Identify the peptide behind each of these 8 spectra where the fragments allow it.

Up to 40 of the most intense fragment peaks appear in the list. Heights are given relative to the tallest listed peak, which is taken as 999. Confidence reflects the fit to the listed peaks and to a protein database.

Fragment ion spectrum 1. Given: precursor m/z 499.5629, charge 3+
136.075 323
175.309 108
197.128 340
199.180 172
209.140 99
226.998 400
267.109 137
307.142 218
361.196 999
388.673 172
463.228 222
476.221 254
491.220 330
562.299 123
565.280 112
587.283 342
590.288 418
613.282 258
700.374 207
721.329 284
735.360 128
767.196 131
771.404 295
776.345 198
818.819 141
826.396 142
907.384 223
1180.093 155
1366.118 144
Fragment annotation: 136.08 is imm. Y | 197.13 is a2 | 267.11 is int. EH | 307.14 is y4(2+) | 361.20 is y2 | 388.67 is y5(2+) | 463.23 is a4 | 476.22 is y3 | 491.22 is b4 | 590.29 is b5 | 613.28 is y4 | 721.33 is b6 | 776.35 is y5 | 907.38 is y6
Candidate peptides:
1) [Glu->pyro-Glu]-EIEHVMYHDWR [likely, 70%]

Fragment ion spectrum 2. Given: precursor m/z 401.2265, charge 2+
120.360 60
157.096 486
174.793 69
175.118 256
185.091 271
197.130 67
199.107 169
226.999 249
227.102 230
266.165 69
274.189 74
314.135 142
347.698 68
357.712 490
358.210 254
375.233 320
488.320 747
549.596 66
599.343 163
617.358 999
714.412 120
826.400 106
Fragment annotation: 157.10 is a2 | 175.12 is y1 | 185.09 is b2 | 199.11 is int. PE-CO | 227.10 is int. PE | 274.19 is y2 | 314.14 is b3 | 357.71 is y6(2+) | 358.21 is y3-NH3 | 375.23 is y3 | 488.32 is y4 | 599.34 is y5-H2O | 617.36 is y5 | 714.41 is y6
Candidate peptides:
1) SPELTVR [near certain, 99%]
Mass error: -1.0 ppm | Matched intensity: 86% | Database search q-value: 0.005 | Source protein: Histone acetyltransferase KAT6A (KAT6A, Q92794) | Peptide ends: one end was not made by the enzyme

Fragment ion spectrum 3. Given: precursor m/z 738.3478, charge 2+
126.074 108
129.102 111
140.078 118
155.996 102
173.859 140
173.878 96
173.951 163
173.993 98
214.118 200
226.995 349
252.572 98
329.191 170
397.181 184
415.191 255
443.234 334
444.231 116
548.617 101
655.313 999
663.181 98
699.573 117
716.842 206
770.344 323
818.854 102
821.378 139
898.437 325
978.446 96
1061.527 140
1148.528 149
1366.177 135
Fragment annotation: 214.12 is b2 | 329.19 is y3 | 397.18 is b4-H2O | 415.19 is b4 | 443.23 is y4 | 655.31 is y6 | 770.34 is y7 | 821.38 is b7 | 898.44 is y8 | 1148.53 is y10
Candidate peptides:
1) [Carbamyl]-GLNSYKDPDNPGR [very likely, 85%]
Mass error: +0.7 ppm | Matched intensity: 55% | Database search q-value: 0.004 | Source protein: Histone acetyltransferase KAT6A (KAT6A, Q92794)

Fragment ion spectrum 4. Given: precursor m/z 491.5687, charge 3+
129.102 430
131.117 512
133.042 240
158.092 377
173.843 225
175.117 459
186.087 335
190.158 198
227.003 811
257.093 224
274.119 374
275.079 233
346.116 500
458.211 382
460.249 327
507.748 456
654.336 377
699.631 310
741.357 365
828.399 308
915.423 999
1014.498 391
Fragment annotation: 133.04 is imm. C(cam) | 158.09 is y1-NH3 | 175.12 is y1 | 186.09 is int. NA | 274.12 is b2 | 275.08 is int. C[Carbamidomethyl]N | 346.12 is int. C[Carbamidomethyl]NA | 458.21 is y8(2+) | 460.25 is y4 | 507.75 is y9(2+) | 654.34 is y5 | 741.36 is y6 | 828.40 is y7 | 915.42 is y8 | 1014.50 is y9
Candidate peptides:
1) IC[Carbamidomethyl]NAVSSSH[Carbamidomethyl]GLDR [likely, 70%]

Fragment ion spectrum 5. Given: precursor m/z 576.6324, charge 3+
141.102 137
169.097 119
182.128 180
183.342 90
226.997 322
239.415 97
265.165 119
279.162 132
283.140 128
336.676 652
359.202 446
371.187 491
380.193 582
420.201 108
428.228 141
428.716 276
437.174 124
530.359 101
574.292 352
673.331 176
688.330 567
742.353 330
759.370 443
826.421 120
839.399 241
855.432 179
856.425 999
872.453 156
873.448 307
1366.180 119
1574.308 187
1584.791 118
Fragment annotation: 141.10 is int. PA-CO | 169.10 is int. PA | 279.16 is b5-H2O(2+) | 283.14 is int. PAN | 336.68 is b6-H2O(2+) | 359.20 is y3 | 371.19 is b7-H2O(2+) | 380.19 is b7(2+) | 420.20 is y8-NH3(2+) | 428.23 is b8-NH3(2+) | 428.72 is y8(2+) | 574.29 is y5 | 673.33 is b6-NH3 | 688.33 is y6 | 742.35 is b7-NH3 | 759.37 is b7 | 839.40 is y8-NH3 | 855.43 is b8-NH3 | 856.43 is y8 | 872.45 is b8
Candidate peptides:
1) QVLPHDS[Dehydrated]LPANSQPSR [long shot, 25%]
2) QVLPHD[Dehydrated]SLPANSQPSR [long shot, 10%]

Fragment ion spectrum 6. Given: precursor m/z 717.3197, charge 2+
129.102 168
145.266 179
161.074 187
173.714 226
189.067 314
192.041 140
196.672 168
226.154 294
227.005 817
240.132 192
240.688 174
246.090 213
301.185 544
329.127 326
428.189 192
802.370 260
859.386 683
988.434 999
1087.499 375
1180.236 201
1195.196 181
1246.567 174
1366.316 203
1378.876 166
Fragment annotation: 129.10 is y1-H2O | 161.07 is a2 | 189.07 is b2 | 226.15 is y2-H2O | 246.09 is b3 | 329.13 is b4-H2O | 428.19 is b5-H2O | 802.37 is y7 | 859.39 is y8 | 988.43 is y9 | 1087.50 is y10
Candidate peptides:
1) GMGTVEGGD[Carbamidomethyl]QSNPK [long shot, 15%]
2) GMGTVEGGDQSNPK[Carbamidomethyl] [long shot, 15%]

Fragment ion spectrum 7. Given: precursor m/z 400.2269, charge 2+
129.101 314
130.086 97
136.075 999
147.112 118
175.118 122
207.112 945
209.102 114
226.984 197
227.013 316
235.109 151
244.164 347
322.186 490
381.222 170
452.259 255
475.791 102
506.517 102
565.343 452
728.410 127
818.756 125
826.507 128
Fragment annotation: 129.10 is y1-H2O | 130.09 is y1-NH3 | 136.08 is imm. Y | 147.11 is y1 | 207.11 is a2 | 209.10 is int. AH | 235.11 is b2 | 244.16 is y2 | 322.19 is int. IAH | 381.22 is y3 | 452.26 is y4 | 565.34 is y5 | 728.41 is y6
Candidate peptides:
1) AYIAHPK [near certain, 99%]
Mass error: +0.5 ppm | Matched intensity: 81% | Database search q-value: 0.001 | Source protein: Large ribosomal subunit protein eL29 (RPL29, P47914) | Peptide ends: one end was not made by the enzyme

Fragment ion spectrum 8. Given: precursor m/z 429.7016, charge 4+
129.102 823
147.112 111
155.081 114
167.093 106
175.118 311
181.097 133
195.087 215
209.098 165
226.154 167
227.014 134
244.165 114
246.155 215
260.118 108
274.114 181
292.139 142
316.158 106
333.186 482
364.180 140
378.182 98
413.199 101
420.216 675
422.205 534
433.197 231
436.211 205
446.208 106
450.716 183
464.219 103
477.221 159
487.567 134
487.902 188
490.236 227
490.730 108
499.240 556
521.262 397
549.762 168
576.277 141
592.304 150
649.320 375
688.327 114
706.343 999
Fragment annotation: 155.08 is int. PG | 167.09 is int. GH-CO | 175.12 is y1 | 181.10 is int. T[Dehydrated]P | 195.09 is int. GH | 246.16 is y2 | 274.11 is b6(2+) | 292.14 is int. PGH | 316.16 is y3-NH3 | 333.19 is y3 | 413.20 is y9-H2O(2+) | 420.22 is y4 | 422.21 is y9(2+) | 436.21 is y14(3+) | 450.72 is y10(2+) | 464.22 is int. PGHAT | 487.57 is y16(3+) | 487.90 is y16(3+) isotope | 490.24 is y11-H2O(2+) | 490.73 is y11-NH3(2+) | 499.24 is y11(2+) | 521.26 is y5 | 549.76 is y12(2+) | 576.28 is y13-H2O(2+) | 592.30 is y6 | 649.32 is y7 | 688.33 is y8-H2O | 706.34 is y8
Candidate peptides:
1) GDT[Dehydrated]PGHATPGHGGATSSAR [toss-up, 45%]
2) GDTPGHAT[Dehydrated]PGHGGATSSAR [long shot, 25%]
3) GD[Dehydrated]TPGHATPGHGGATSSAR [long shot, 15%]
Source protein: Splicing factor 3B subunit 1 (SF3B1, O75533)

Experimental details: Taxon: Homo sapiens. Sample details: treatment: bait: KAT6A-TIF2 fusion. Digest: trypsin. The instrument in this experiment was Orbitrap Exploris 480; ions were fragmented by HCD.